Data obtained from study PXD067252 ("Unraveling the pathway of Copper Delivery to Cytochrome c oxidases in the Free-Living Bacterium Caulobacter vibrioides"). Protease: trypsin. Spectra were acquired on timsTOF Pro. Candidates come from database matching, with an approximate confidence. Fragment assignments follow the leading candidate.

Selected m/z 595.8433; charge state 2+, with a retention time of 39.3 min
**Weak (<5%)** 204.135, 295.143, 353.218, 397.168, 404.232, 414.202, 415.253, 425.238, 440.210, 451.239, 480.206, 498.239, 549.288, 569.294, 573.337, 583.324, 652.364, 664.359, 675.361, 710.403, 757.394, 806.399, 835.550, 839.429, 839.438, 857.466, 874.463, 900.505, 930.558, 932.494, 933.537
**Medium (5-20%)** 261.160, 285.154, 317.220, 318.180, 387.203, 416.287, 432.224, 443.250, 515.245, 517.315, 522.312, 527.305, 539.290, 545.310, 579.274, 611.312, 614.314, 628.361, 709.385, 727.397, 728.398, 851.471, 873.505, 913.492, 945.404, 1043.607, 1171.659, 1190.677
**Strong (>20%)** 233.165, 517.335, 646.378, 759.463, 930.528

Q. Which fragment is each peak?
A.
* 204.135 = y2+
* 233.165 = a2+
* 261.160 = b2+
* 285.154 = int(LGN)
* 317.220 = y3+
* 318.180 = b3+
* 404.232 = a4+
* 414.202 = int(GNIE)
* 416.287 = y4+
* 432.224 = b4+
* 443.250 = int(IETV)
* 517.315 = a5+
* 517.335 = y5+
* 522.312 = y10++
* 545.310 = b5+
* 628.361 = y6-H2O+
* 646.378 = y6+
* 757.394 = b7-H2O+
* 759.463 = y7+
* 873.505 = y8+
* 874.463 = b8+
* 913.492 = y9-NH3+
* 930.528 = y9+
* 1043.607 = y10+
* 1190.677 = precursor+

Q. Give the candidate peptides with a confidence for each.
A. FLGNIETVIGK
Est. probability: 99%

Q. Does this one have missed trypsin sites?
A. Missed sites: 0.

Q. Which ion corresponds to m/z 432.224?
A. m/z: 432.224 | Ion: b4+ | Description: the first 4 residues (FLGN), charge 1+